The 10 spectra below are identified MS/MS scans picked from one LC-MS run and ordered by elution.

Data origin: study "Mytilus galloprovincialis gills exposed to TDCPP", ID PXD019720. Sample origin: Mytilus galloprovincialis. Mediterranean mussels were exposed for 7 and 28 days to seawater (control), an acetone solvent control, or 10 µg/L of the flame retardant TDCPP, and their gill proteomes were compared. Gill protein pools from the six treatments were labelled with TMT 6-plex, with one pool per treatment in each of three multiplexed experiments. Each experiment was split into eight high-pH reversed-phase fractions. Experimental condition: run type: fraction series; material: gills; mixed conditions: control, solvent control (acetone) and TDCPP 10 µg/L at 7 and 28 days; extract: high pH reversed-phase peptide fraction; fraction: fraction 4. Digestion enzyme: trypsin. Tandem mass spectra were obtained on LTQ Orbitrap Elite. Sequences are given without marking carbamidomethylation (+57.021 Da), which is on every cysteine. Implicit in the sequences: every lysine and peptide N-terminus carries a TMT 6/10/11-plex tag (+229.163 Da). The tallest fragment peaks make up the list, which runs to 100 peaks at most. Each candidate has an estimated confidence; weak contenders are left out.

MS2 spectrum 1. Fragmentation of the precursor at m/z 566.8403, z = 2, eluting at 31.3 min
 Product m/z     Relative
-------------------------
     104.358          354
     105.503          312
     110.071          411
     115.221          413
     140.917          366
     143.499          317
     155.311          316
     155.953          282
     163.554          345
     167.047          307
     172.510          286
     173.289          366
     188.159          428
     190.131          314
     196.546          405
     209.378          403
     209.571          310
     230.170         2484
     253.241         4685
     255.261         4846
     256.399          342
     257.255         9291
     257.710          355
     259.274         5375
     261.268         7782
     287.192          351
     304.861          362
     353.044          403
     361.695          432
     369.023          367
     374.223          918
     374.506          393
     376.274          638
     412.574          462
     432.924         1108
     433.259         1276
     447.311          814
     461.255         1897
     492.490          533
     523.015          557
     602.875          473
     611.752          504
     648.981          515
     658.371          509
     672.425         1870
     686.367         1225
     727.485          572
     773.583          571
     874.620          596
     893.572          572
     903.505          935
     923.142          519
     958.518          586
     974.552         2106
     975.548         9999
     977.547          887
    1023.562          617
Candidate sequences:
  GSSPQAK - good
Fragment assignments:
376.27 → y1
447.31 → y2
672.43 → y4
287.19 → b1
374.22 → b2
461.26 → b3
686.37 → b5
433.26 → a3
658.37 → a5
230.17 → tag ion

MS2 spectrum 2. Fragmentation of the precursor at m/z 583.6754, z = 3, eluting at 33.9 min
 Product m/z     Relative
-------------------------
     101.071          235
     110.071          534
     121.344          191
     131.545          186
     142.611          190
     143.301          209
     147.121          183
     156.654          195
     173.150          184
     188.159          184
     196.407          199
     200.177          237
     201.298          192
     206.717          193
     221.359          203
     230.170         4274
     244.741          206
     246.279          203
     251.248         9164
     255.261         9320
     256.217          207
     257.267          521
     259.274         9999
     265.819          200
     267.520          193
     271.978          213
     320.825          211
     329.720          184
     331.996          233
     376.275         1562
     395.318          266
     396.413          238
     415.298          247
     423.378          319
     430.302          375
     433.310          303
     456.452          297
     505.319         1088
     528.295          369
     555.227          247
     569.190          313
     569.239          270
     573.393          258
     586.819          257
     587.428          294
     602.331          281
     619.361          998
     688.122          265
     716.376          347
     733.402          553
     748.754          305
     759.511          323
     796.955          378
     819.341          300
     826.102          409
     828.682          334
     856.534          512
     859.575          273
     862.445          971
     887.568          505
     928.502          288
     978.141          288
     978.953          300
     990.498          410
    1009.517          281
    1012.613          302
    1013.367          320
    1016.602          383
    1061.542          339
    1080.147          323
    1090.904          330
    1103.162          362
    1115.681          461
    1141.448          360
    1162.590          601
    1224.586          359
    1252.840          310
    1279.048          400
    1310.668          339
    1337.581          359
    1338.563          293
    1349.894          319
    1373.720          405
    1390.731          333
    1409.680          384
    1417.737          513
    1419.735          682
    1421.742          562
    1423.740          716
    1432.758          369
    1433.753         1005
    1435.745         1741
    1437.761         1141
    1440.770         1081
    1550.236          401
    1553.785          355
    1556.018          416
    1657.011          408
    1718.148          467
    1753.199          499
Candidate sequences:
  KTAQENNEK - good
Fragment assignments:
376.28 → y1
505.32 → y2
619.36 → y3
733.40 → y4
862.45 → y5
990.50 → y6
1061.54 → y7
1162.59 → y8
587.43 → b1
759.51 → b3
887.57 → b4
1016.60 → b5
602.33 → y3-NH3
716.38 → y4-NH3
859.58 → a4
101.07 → immonium Q
230.17 → tag ion

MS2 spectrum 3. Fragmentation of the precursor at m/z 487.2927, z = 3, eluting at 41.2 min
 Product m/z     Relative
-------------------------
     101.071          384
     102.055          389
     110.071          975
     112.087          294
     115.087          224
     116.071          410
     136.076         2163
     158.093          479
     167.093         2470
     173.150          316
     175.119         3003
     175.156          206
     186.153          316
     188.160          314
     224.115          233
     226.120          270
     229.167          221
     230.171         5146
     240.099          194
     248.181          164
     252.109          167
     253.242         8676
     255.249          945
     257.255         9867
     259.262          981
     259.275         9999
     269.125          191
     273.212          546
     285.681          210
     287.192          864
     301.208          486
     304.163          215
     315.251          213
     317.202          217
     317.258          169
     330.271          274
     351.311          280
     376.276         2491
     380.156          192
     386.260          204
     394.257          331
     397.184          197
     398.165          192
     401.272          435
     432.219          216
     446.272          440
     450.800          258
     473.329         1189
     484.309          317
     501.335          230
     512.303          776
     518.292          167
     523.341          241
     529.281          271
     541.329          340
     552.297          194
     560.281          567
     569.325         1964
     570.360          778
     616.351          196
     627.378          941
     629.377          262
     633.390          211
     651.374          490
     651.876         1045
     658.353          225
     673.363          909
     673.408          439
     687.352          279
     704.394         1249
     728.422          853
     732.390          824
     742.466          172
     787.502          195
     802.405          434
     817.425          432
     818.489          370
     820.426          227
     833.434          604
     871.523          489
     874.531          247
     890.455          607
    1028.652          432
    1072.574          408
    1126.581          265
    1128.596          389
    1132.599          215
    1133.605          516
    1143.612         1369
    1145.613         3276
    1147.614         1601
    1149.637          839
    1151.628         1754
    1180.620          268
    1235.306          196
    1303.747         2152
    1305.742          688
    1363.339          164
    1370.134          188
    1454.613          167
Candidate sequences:
  AKELQQER - good
Fragment assignments:
175.12 → y1
304.16 → y2
432.22 → y3
560.28 → y4
673.36 → y5
802.41 → y6
301.21 → b1
787.50 → b3
394.26 → b3++
450.80 → b4++
1028.65 → b5
158.09 → y1-NH3
273.21 → a1
101.07 → immonium Q
102.06 → immonium E
112.09 → immonium R-NH3
230.17 → tag ion

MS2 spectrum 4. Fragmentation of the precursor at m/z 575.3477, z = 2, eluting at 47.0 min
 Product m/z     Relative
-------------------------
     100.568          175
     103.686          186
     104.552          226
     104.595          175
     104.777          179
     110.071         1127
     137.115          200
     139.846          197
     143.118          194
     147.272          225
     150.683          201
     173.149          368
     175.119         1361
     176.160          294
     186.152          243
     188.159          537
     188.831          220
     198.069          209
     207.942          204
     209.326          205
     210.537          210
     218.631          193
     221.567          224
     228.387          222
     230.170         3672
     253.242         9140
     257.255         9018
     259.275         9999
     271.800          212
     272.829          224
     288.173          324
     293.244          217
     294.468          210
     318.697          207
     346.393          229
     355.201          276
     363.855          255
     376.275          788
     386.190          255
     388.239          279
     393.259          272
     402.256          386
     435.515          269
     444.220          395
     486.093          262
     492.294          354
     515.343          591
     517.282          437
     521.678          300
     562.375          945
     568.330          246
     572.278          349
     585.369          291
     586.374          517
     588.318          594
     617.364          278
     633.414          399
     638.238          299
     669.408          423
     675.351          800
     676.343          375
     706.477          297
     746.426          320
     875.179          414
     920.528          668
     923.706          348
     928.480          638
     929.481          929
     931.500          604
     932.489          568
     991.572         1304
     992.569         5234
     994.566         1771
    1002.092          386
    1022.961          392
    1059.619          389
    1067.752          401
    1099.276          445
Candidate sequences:
  GTEASVK - good
Fragment assignments:
376.28 → y1
562.38 → y3
633.41 → y4
388.24 → b2
517.28 → b3
588.32 → b4
675.35 → b5
230.17 → tag ion

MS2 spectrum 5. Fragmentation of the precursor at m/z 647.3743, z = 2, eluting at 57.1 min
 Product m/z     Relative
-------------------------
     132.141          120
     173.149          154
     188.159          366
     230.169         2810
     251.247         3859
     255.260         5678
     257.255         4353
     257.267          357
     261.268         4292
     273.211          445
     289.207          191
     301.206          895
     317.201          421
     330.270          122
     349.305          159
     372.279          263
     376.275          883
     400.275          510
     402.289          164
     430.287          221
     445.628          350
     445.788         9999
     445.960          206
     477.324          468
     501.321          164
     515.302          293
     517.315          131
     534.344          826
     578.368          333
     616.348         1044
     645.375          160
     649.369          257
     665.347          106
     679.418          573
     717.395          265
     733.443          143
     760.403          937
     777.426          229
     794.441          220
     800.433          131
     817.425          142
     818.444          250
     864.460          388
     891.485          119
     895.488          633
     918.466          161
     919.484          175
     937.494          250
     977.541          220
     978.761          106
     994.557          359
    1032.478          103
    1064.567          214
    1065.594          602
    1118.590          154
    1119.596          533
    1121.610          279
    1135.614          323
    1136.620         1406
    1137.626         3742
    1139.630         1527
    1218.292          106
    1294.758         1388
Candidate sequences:
  SLSQDGTK - good
Fragment assignments:
376.28 → y1
477.32 → y2
534.34 → y3
649.37 → y4
777.43 → y5
864.46 → y6
977.54 → y7
317.20 → b1
430.29 → b2
517.32 → b3
645.38 → b4
760.40 → b5
817.43 → b6
918.47 → b7
289.21 → a1
402.29 → a2
230.17 → tag ion

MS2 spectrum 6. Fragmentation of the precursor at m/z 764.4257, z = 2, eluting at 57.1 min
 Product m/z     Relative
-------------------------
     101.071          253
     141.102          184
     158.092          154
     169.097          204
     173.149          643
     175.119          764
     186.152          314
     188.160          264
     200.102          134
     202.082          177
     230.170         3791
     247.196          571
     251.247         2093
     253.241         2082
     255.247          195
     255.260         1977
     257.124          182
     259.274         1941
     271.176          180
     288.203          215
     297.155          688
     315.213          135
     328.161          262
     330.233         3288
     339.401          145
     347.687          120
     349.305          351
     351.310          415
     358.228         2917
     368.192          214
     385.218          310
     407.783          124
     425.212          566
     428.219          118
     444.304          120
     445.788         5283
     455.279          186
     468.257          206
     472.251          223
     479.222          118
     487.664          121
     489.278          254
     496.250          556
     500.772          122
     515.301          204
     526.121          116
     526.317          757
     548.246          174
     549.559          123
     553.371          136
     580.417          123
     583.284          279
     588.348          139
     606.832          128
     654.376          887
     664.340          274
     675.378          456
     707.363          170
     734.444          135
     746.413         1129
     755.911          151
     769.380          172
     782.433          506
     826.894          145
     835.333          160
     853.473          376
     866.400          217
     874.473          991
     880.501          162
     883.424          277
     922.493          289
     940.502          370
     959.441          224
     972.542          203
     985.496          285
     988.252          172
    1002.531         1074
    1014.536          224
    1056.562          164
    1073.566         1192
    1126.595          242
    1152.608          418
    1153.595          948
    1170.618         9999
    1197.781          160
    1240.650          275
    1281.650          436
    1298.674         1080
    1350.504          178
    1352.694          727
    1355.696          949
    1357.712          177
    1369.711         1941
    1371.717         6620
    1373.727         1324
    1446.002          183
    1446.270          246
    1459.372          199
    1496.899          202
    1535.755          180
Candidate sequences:
  QPAQQASVSNIR - firm
Fragment assignments:
175.12 → y1
288.20 → y2
489.28 → y4
588.35 → y5
675.38 → y6
746.41 → y7
874.47 → y8
1002.53 → y9
1073.57 → y10
1170.62 → y11
358.23 → b1
455.28 → b2
526.32 → b3
654.38 → b4
782.43 → b5
853.47 → b6
940.50 → b7
1126.60 → b9
1240.65 → b10
158.09 → y1-NH3
271.18 → y2-NH3
385.22 → y3-NH3
472.25 → y4-NH3
985.50 → y9-NH3
1152.61 → y11-H2O
1153.60 → y11-NH3
922.49 → b7-H2O
330.23 → a1
755.91 → p-NH3++
141.10 → internal PA-CO
169.10 → internal PA
200.10 → internal AQ
202.08 → internal SN
257.12 → internal QQ
297.16 → internal PAQ
328.16 → internal AQQ
425.21 → internal PAQQ
496.25 → internal PAQQA
583.28 → internal PAQQAS
101.07 → immonium Q
230.17 → tag ion

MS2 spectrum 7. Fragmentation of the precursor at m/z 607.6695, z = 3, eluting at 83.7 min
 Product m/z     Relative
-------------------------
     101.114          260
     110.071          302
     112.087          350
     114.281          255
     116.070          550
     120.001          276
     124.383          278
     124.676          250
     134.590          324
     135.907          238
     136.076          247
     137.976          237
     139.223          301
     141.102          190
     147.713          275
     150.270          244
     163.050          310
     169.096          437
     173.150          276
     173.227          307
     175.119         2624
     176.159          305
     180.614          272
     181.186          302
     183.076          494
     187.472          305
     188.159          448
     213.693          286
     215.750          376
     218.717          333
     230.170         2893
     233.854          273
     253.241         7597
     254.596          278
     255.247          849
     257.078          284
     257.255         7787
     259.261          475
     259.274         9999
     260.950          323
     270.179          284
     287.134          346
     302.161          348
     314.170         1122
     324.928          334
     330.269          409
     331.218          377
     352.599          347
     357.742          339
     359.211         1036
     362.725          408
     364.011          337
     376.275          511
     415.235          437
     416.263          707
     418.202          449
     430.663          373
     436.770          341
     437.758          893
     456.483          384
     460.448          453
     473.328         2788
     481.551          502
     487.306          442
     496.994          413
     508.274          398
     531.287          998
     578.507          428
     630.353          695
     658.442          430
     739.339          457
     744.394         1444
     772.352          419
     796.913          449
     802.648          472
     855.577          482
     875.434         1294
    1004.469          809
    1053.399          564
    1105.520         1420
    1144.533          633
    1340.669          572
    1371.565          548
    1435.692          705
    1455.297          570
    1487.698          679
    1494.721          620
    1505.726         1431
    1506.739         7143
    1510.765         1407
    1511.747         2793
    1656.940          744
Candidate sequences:
  EKTEMNVLNER - good
Fragment assignments:
175.12 → y1
418.20 → y3
531.29 → y4
630.35 → y5
744.39 → y6
875.43 → y7
1004.47 → y8
1105.52 → y9
359.21 → b1
287.13 → y2-NH3
331.22 → a1
112.09 → immonium R-NH3
230.17 → tag ion

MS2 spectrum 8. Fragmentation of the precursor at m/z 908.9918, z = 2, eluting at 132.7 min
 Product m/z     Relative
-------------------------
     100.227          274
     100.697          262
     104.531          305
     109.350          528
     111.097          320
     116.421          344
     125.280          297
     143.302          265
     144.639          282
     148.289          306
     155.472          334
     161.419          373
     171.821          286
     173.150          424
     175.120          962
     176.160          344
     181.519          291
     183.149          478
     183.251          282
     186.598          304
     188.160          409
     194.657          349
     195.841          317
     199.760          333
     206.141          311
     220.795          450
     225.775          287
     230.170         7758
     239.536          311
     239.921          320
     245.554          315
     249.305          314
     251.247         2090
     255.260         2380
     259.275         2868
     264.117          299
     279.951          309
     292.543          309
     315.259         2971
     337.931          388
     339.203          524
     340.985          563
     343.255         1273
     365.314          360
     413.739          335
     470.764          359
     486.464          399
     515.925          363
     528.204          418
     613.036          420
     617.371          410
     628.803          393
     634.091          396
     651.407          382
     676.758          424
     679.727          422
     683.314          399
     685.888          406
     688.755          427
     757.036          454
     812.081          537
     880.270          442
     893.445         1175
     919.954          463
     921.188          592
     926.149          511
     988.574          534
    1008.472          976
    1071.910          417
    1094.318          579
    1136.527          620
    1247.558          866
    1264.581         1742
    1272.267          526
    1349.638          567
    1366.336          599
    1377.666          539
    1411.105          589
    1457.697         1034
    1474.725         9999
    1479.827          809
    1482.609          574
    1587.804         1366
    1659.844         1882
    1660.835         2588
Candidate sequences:
  IPIQQDNLSFQER - firm
Fragment assignments:
175.12 → y1
893.45 → y7
1008.47 → y8
1136.53 → y9
1264.58 → y10
1377.67 → y11
1474.73 → y12
343.26 → b1
1247.56 → y10-NH3
1457.70 → y12-NH3
315.26 → a1
339.20 → internal PIQ
230.17 → tag ion

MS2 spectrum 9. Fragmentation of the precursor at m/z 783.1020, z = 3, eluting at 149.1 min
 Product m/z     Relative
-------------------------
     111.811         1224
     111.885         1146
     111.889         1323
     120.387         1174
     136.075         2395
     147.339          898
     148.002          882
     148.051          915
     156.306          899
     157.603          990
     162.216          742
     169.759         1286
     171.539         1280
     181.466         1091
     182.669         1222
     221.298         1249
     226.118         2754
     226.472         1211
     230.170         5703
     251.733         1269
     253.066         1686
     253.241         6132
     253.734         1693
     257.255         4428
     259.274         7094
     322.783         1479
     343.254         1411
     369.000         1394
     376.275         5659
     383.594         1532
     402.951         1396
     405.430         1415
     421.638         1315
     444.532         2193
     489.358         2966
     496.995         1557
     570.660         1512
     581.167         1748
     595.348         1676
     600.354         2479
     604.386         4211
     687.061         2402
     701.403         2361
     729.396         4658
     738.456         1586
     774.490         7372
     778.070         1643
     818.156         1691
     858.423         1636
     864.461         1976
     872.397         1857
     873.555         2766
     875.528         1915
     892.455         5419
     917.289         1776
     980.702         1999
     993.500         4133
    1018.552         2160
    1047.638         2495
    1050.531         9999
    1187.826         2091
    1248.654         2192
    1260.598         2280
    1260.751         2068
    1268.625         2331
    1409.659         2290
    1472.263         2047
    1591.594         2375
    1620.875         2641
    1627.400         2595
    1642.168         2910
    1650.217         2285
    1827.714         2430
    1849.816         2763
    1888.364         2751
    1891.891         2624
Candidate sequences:
  LQEEYTGPQQAVGLDIK - firm
Fragment assignments:
376.28 → y1
489.36 → y2
604.39 → y3
774.49 → y5
873.56 → y6
343.25 → b1
600.35 → b3
729.40 → b4
892.46 → b5
993.50 → b6
1050.53 → b7
701.40 → a4
864.46 → a5
136.08 → immonium Y
230.17 → tag ion

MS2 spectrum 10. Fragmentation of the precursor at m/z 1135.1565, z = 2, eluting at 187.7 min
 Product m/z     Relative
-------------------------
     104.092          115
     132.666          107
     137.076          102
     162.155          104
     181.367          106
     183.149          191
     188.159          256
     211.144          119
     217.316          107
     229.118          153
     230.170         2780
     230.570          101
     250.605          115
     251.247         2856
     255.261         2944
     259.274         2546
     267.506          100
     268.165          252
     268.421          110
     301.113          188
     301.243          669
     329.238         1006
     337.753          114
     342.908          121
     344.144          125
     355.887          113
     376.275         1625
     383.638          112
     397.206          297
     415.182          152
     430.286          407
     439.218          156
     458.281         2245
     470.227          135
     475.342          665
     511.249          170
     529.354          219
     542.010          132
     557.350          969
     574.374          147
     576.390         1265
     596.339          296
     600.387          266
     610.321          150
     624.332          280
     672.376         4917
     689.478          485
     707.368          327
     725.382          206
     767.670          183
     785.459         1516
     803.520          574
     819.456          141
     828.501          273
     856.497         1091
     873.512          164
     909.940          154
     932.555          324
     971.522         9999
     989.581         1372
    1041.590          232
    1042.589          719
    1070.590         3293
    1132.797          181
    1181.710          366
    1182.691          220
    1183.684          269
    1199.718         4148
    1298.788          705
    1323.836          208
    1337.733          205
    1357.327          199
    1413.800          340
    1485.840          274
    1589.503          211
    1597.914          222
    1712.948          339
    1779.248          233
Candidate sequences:
  VEVDLADVPIGENLTVK - firm
Fragment assignments:
376.28 → y1
475.34 → y2
576.39 → y3
689.48 → y4
803.52 → y5
932.56 → y6
989.58 → y7
1199.72 → y9
1298.79 → y10
1413.80 → y11
1712.95 → y14
329.24 → b1
458.28 → b2
557.35 → b3
672.38 → b4
785.46 → b5
856.50 → b6
971.52 → b7
1070.59 → b8
1181.71 → y9-H2O
1182.69 → y9-NH3
301.24 → a1
430.29 → a2
529.35 → a3
828.50 → a6
1042.59 → a8
183.15 → internal PI-CO
211.14 → internal PI
229.12 → internal EV
268.17 → internal PIG
301.11 → internal GEN
344.14 → internal EVD
397.21 → internal PIGE
415.18 → internal DLAD
511.25 → internal PIGEN
624.33 → internal PIGENL
230.17 → tag ion
1183.68 → y9-NH3 M+1